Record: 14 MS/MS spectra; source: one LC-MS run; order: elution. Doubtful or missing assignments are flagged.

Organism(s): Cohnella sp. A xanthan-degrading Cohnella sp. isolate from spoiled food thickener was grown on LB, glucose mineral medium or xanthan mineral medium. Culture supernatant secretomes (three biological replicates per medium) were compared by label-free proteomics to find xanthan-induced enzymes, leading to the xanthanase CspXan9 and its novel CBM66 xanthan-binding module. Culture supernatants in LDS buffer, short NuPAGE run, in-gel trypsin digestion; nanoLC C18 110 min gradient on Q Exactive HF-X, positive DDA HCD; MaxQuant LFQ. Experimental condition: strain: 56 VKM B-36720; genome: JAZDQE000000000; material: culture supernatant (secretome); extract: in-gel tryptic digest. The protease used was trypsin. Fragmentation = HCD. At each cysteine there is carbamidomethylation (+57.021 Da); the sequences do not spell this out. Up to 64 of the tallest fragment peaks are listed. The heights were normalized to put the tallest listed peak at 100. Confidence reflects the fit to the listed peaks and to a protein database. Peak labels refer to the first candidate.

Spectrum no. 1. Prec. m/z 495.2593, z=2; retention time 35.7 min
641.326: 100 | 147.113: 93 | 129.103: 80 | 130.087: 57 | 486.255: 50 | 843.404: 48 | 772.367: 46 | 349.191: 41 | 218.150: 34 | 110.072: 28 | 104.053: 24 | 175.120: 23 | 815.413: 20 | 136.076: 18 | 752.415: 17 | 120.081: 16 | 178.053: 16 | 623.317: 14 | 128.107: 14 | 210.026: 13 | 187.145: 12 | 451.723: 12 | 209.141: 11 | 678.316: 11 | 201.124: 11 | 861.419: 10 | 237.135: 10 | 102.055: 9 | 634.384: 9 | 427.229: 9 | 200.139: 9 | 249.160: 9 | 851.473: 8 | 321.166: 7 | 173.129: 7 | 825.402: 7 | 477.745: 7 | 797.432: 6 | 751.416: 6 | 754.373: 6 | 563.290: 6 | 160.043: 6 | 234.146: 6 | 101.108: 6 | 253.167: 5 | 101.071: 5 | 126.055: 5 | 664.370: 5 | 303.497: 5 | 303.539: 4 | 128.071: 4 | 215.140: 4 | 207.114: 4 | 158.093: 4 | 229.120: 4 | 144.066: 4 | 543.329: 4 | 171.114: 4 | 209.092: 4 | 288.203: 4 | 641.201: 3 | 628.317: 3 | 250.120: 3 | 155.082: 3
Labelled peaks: 147.113: y1, 218.150: y2, 349.191: y3, 563.290: y5, 678.316: y6, 427.229: b3, 641.326: b5, 321.166: b5^2+, 772.367: b6, 843.404: b7, 129.103: y1-18, 130.087: y1-17, 200.139: y2-18, 201.124: y2-17, 623.317: b5-18, 825.402: b7-18, 128.107: a1, 815.413: a7, 486.255: parent-18^2+, 101.108: Imm-K, 104.053: Imm-M
Candidate: [Acetyl]-IRDVDMAK
Est. probability: 0.85
Other contenders: none of these (0.15)

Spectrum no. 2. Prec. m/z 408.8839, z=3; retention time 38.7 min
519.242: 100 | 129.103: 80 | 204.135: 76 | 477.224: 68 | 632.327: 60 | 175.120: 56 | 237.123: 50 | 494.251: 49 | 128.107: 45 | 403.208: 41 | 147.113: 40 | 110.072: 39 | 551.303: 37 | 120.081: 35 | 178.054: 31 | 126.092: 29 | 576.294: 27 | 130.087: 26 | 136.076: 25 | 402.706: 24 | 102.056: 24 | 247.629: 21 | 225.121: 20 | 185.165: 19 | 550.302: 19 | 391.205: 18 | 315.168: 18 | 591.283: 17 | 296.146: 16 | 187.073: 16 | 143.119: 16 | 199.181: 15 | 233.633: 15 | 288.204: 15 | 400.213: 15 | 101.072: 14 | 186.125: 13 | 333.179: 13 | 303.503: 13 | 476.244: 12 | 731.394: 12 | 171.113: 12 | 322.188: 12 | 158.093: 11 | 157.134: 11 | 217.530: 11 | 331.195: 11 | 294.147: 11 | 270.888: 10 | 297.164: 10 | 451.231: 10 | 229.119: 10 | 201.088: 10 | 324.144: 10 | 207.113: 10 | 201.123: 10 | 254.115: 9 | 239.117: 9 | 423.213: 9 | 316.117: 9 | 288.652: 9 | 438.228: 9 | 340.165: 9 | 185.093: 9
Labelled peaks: 147.113: y1, 204.135: y2, 333.179: y3, 519.242: y5, 632.327: y6, 731.394: y7, 171.113: b1, 494.251: b3, 247.629: b3^2+, 297.164: b4^2+, 129.103: y1-18, 130.087: y1-17, 186.125: y2-18, 315.168: y3-18, 340.165: b2-17, 476.244: b3-18, 477.224: b3-17, 239.117: b3-17^2+, 576.294: b4-17, 288.652: b4-17^2+, 402.706: b6-17^2+, 438.228: b7-17^2+, 143.119: a1, 403.208: parent-17^3+, 187.073: int(DA), 201.088: int(AE), 201.123: int(ID-28), 229.119: int(ID), 316.117: int(DAE), 324.144: int(WH), 423.213: int(WHV), 102.056: Imm-E, 110.072: Imm-H
Candidate: [Acetyl]-KWHVIDAEGK
Est. probability: 0.90

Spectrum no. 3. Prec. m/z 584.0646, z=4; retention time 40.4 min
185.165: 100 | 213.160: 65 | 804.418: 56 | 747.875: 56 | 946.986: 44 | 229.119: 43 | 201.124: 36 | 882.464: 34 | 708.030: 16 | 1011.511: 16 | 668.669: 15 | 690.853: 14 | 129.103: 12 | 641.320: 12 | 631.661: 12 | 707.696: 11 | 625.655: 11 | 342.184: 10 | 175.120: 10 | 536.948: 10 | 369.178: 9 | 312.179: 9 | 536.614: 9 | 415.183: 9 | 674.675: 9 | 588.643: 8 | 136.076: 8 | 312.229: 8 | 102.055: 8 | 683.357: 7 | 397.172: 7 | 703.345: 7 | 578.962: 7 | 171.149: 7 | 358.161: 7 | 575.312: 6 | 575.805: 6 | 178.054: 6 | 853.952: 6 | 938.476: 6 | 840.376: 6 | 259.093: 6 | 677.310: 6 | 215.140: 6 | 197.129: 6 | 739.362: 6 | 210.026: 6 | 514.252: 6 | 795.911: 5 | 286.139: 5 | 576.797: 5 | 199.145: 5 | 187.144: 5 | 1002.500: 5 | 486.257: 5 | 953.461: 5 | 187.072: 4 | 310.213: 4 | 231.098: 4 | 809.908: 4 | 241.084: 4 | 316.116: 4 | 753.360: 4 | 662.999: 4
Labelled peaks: no assignments
Candidate: no confident match

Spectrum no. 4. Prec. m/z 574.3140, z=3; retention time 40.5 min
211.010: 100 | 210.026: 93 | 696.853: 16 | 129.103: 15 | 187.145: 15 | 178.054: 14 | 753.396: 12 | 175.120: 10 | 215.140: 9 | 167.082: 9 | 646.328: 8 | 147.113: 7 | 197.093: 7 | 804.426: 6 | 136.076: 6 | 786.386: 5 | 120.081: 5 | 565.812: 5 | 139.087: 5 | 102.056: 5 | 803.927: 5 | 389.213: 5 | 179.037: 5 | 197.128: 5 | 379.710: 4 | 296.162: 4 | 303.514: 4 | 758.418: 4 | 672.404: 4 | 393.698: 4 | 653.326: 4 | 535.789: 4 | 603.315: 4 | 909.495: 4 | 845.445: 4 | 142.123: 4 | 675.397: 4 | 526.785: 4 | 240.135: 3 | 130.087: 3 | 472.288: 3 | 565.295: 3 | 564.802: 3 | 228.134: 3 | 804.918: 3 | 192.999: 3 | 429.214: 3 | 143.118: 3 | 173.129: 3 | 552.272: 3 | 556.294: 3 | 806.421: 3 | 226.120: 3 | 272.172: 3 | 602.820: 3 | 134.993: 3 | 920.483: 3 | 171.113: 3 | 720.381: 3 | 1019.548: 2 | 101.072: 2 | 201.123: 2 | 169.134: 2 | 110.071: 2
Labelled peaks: 175.120: y1, 602.820: y11^2+, 646.328: y12^2+, 696.853: y13^2+, 753.396: y14^2+, 803.927: y15^2+, 215.140: b2, 197.128: b2-18, 187.145: a2, 102.056: Imm-E, 804.426: y15^2+ iso1
Candidate: ITITSSGGLSKEEIER isolated at M+1
Est. probability: 0.85
Other contenders: none of these (0.15)

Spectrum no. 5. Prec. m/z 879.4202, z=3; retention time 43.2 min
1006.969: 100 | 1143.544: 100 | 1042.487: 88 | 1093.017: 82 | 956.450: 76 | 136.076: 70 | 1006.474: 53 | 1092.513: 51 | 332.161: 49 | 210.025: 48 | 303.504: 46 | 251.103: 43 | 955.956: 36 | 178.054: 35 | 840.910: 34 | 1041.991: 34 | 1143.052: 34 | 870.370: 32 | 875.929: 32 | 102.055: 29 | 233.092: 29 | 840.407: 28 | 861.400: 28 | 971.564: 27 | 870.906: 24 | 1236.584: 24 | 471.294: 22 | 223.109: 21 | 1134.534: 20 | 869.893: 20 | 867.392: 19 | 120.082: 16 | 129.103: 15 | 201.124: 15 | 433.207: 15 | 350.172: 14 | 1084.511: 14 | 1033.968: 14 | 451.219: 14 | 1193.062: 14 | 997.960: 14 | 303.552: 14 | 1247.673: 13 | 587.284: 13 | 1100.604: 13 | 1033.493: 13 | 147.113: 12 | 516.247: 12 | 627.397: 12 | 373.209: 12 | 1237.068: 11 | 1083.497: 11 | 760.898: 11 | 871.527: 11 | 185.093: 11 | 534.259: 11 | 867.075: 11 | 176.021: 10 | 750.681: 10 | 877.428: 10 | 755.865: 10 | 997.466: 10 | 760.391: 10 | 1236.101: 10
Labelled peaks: 147.113: y1, 471.294: y4, 627.397: y5, 971.564: y9, 1100.604: y10, 1247.673: y11, 760.391: y14^2+, 840.407: y15^2+, 875.929: y16^2+, 955.956: y17^2+, 1006.474: y18^2+, 1041.991: y19^2+, 1092.513: y20^2+, 1143.052: y21^2+, 1236.101: y23^2+, 251.103: b2, 350.172: b3, 451.219: b4, 129.103: y1-18, 997.466: y18-18^2+, 997.960: y18-17^2+, 1083.497: y20-18^2+, 1134.534: y21-17^2+, 233.092: b2-18, 332.161: b3-18, 433.207: b4-18, 534.259: b5-18, 223.109: a2, 201.124: int(VT), 373.209: int(VTTA), 102.055: Imm-E, 120.082: Imm-F, 136.076: Imm-Y, 760.898: y14^2+ iso1, 840.910: y15^2+ iso1, 956.450: y17^2+ iso1, 1006.969: y18^2+ iso1, 1042.487: y19^2+ iso1, 1093.017: y20^2+ iso1, 1143.544: y21^2+ iso1
Candidate: YSVTTATCACGNTFETGSVRPNIK isolated at M+2
Est. probability: 0.98

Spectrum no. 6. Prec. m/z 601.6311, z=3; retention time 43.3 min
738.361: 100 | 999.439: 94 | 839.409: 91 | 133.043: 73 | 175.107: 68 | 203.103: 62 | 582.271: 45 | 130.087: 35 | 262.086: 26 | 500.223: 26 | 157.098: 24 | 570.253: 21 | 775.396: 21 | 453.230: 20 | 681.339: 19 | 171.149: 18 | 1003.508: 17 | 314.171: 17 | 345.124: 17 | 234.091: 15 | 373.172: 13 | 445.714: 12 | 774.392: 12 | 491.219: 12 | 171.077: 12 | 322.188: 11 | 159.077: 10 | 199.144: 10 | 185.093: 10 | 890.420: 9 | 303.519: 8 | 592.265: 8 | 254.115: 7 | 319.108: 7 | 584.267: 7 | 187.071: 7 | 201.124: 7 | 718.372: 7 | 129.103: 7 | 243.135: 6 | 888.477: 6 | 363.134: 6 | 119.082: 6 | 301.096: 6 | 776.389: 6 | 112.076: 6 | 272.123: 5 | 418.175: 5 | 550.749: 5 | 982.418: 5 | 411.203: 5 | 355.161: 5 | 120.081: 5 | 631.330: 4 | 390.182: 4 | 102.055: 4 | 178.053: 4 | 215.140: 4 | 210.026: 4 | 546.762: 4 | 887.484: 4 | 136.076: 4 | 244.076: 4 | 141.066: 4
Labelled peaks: no assignments
Candidate: no confident match

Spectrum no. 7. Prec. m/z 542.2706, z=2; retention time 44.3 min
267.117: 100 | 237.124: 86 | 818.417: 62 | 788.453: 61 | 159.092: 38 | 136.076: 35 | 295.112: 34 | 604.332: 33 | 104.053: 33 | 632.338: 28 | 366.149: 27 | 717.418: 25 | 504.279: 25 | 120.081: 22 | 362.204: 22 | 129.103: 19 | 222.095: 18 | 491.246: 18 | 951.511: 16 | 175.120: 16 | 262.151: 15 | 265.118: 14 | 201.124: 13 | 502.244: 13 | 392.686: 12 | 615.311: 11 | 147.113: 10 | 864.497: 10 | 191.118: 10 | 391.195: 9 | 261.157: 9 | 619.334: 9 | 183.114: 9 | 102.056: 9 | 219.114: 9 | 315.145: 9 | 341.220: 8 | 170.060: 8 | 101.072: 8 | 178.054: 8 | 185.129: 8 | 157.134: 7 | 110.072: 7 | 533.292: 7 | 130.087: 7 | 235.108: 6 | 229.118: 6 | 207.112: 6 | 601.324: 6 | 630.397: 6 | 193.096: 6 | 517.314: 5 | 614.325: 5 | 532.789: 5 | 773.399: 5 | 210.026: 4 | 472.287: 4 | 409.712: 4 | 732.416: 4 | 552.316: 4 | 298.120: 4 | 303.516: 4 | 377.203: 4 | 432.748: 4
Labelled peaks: 175.120: y1, 262.151: y2, 391.195: y3, 504.279: y4, 632.338: y5, 818.417: y6, 409.712: y6^2+, 491.246: y7^2+, 265.118: b2, 614.325: y5-18, 615.311: y5-17, 237.124: a2, 101.072: Imm-Q, 102.056: Imm-E, 136.076: Imm-Y, 159.092: Imm-W
Candidate: TYWQLESR isolated at M+1
Est. probability: 0.99

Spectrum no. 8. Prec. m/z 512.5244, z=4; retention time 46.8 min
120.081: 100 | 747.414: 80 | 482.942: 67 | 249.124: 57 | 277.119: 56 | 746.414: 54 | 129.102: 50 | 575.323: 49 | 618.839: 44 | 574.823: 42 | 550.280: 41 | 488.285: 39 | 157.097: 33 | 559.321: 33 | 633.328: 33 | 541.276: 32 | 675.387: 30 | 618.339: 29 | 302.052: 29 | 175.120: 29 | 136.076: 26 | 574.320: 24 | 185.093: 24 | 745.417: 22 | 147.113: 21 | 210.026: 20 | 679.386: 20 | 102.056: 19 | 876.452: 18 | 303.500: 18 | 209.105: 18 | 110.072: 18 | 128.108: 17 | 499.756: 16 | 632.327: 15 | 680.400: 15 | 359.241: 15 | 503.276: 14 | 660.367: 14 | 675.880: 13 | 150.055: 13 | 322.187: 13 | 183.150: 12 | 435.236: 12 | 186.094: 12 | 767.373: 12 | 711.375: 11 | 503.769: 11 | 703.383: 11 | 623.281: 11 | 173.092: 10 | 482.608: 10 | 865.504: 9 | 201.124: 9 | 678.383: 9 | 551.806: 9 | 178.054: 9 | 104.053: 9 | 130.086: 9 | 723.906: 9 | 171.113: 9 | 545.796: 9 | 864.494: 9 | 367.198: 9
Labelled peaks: 175.120: y1, 359.241: y3, 488.285: y4, 559.321: y5, 660.367: y6, 747.414: y7, 209.105: b2, 322.187: b3, 435.236: b8^2+, 499.756: b9^2+, 550.280: b10^2+, 541.276: b10-18^2+, 102.056: Imm-E, 110.072: Imm-H
Candidate: AHIPHAELETLSSTAEAIR isolated at M+1
Est. probability: 0.99

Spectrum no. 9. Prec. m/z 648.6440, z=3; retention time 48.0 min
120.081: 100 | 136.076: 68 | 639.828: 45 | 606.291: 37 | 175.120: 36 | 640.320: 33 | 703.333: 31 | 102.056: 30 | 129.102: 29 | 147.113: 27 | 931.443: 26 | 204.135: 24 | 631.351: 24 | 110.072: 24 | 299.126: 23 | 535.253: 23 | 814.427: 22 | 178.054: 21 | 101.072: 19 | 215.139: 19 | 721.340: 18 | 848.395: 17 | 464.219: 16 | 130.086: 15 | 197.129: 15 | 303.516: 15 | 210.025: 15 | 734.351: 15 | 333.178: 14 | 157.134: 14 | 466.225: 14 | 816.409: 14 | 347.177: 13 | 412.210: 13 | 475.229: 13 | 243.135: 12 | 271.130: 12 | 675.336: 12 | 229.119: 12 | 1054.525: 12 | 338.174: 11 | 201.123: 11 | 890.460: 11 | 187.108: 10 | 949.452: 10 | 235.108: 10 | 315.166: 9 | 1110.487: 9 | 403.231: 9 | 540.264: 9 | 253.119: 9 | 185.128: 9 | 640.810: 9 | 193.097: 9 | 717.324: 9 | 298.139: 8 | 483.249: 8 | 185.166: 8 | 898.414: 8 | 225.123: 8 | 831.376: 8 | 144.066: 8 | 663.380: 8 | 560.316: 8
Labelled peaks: 147.113: y1, 204.135: y2, 333.178: y3, 464.219: y4, 535.253: y5, 606.291: y6, 734.351: y7, 848.395: y8, 1110.487: y10, 721.340: b6, 949.452: b8, 475.229: b8^2+, 129.102: y1-18, 130.086: y1-17, 187.108: y2-17, 315.166: y3-18, 717.324: y7-17, 831.376: y8-17, 299.126: b2-18, 412.210: b3-18, 483.249: b4-18, 540.264: b5-18, 703.333: b6-18, 816.409: b7-18, 931.443: b8-18, 466.225: b8-18^2+, 157.134: int(IA-28), 185.128: int(IA), 201.123: int(LD-28), 229.119: int(LD), 101.072: Imm-Q, 102.056: Imm-E, 110.072: Imm-H, 120.081: Imm-F, 136.076: Imm-Y
Candidate: [Acetyl]-HHIAGYLDFNQAAMEGK
Est. probability: 0.80
Other contenders: none of these (0.20)

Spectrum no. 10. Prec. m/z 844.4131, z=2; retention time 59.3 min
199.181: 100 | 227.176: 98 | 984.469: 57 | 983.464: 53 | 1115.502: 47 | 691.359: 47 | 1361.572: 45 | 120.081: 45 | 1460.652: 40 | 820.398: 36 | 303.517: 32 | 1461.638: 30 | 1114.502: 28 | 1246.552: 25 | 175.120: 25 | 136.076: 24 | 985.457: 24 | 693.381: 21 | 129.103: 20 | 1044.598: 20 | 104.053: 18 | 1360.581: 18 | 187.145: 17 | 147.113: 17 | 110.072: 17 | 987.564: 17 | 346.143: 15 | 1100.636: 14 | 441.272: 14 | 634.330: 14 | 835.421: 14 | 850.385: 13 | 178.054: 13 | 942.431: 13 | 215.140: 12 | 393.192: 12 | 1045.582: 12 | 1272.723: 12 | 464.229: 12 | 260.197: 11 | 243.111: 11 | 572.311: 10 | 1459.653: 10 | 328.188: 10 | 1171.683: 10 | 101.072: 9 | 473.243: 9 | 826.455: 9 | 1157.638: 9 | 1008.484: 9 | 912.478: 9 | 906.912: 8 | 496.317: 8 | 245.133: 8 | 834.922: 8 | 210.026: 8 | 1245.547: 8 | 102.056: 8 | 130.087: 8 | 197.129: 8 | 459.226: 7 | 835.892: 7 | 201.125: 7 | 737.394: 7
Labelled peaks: 175.120: y1, 393.192: y3, 464.229: y4, 634.330: y6, 691.359: y7, 820.398: y8, 983.464: y9, 1114.502: y10, 1245.547: y11, 1360.581: y12, 1459.653: y13, 227.176: b2, 441.272: b4, 572.311: b5, 199.181: a2, 328.188: int(IVD), 346.143: int(VDM), 459.226: int(IVDM), 102.056: Imm-E, 104.053: Imm-M, 136.076: Imm-Y, 984.469: y9 iso1, 1115.502: y10 iso1, 1246.552: y11 iso1, 1460.652: y13 iso1
Candidate: LIVDMMYEGGLASMR isolated at M+2
Est. probability: 0.99

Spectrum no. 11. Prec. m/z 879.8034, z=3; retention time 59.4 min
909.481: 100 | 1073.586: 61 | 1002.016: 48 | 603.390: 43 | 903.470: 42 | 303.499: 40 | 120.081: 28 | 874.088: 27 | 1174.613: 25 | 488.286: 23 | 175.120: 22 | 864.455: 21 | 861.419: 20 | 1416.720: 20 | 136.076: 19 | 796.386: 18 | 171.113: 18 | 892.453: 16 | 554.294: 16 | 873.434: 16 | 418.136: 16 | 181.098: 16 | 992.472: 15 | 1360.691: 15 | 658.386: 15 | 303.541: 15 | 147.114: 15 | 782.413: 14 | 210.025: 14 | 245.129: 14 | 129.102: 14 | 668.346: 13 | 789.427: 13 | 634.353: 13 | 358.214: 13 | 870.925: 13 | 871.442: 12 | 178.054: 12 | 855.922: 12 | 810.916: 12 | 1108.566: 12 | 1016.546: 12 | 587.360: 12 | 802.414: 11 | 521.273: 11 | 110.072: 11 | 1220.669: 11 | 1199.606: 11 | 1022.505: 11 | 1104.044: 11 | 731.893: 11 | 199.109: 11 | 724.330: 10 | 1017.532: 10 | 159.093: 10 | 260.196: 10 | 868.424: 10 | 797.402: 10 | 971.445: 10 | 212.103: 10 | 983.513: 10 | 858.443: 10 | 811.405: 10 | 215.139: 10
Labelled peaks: 175.120: y1, 488.286: y4, 587.360: y5, 658.386: y6, 789.427: y7, 903.470: y8, 1016.546: y9, 1073.586: y10, 1174.613: y11, 1416.720: y14, 864.455: y17^2+, 796.386: b7, 909.481: b8, 554.294: b10^2+, 1220.669: b11, 731.893: b14^2+, 782.413: b15^2+, 810.916: b16^2+, 892.453: b8-17, 802.414: b16-17^2+, 858.443: b17-18^2+, 171.113: int(GL), 181.098: int(PT-18), 199.109: int(PT), 215.139: int(TL)
Candidate: QERPDGLLPTLGGQTGLNMAVELAR isolated at M+1
Est. probability: 0.99

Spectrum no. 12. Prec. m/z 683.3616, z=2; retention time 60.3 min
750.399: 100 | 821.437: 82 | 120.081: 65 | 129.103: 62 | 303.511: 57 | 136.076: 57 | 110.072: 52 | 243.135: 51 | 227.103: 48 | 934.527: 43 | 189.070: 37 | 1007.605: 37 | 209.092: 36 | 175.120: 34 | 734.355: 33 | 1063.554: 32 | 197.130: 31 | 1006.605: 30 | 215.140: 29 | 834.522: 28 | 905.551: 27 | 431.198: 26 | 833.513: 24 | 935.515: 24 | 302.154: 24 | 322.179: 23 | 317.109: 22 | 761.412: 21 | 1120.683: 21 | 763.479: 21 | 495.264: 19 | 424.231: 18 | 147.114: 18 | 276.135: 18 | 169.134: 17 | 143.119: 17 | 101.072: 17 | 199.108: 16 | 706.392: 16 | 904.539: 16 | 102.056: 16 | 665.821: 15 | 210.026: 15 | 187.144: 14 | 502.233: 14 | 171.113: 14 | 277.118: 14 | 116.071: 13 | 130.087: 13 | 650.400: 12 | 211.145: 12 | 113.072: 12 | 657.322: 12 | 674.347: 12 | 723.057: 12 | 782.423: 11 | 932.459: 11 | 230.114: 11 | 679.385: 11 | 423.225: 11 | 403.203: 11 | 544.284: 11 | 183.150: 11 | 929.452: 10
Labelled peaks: 175.120: y1, 750.399: y6, 821.437: y7, 934.527: y8, 189.070: b2, 302.154: b3, 431.198: b4, 544.284: b5, 403.203: a4, 674.347: parent-17^2+, 102.056: Imm-E, 136.076: Imm-Y
Candidate: GMIEIAPLAYMR isolated at M+1
Est. probability: 0.99

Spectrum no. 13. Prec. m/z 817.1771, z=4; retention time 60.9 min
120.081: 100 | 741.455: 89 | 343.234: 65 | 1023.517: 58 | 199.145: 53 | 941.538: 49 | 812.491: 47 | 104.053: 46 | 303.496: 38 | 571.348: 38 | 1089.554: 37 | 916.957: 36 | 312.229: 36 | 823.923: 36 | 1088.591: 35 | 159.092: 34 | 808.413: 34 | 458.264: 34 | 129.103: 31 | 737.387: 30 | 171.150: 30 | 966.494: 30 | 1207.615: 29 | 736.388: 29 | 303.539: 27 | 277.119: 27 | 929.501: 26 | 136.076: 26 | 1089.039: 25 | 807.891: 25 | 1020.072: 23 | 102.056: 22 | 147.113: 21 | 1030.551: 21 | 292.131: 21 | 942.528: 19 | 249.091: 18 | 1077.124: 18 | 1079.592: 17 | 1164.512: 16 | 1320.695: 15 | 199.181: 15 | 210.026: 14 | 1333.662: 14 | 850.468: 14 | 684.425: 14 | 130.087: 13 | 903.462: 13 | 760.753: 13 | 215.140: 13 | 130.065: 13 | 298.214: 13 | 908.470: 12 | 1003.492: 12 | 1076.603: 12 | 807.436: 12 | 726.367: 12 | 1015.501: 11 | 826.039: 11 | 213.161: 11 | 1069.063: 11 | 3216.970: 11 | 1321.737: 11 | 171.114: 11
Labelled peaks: 147.113: y1, 343.234: y3, 458.264: y4, 571.348: y5, 684.425: y6, 741.455: y7, 812.491: y8, 941.538: y9, 1088.591: y10, 1333.662: y12, 823.923: b16^2+, 916.957: b17^2+, 966.494: b18^2+, 1023.517: b19^2+, 1089.039: b20^2+, 726.367: b20^3+, 129.103: y1-18, 130.087: y1-17, 1015.501: y19-18^2+, 171.114: int(GI), 277.119: int(FE), 102.056: Imm-E, 104.053: Imm-M, 120.081: Imm-F, 136.076: Imm-Y, 159.092: Imm-W
Candidate: LKKEEVGVGYNAATGEWVNMFEAGIIDPVK isolated at M+1
Est. probability: 0.90

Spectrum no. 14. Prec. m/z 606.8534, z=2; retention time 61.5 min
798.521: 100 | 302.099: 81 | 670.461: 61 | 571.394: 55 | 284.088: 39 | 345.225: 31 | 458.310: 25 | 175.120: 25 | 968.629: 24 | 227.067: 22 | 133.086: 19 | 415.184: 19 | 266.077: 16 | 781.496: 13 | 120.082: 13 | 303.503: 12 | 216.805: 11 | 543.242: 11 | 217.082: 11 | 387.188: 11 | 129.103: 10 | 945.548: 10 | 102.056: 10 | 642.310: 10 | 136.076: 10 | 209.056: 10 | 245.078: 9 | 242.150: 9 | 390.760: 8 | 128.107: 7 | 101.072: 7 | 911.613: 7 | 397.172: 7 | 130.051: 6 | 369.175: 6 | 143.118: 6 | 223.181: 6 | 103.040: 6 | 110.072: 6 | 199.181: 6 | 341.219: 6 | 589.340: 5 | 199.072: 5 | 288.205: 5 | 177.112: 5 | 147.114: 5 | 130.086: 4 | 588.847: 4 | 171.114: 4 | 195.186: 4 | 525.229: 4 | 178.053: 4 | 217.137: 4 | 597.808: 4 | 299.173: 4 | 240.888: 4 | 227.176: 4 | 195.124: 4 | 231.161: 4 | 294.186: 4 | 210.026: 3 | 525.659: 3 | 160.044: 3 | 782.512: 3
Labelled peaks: 175.120: y1, 288.205: y2, 345.225: y3, 458.310: y4, 571.394: y5, 670.461: y6, 798.521: y7, 911.613: y8, 968.629: y9, 245.078: b2, 302.099: b3, 415.184: b4, 543.242: b5, 642.310: b6, 781.496: y7-17, 227.067: b2-18, 284.088: b3-18, 397.172: b4-18, 525.229: b5-18, 130.051: a1, 217.082: a2, 387.188: a4, 143.118: int(GL-28), 171.114: int(GL), 199.181: int(II-28), 227.176: int(II), 242.150: int(LQ), 299.173: int(GLQ), 341.219: int(LQV), 101.072: Imm-Q
Candidate: [Acetyl]-DSGLQVIIGLR
Est. probability: 0.80
Other contenders: none of these (0.20)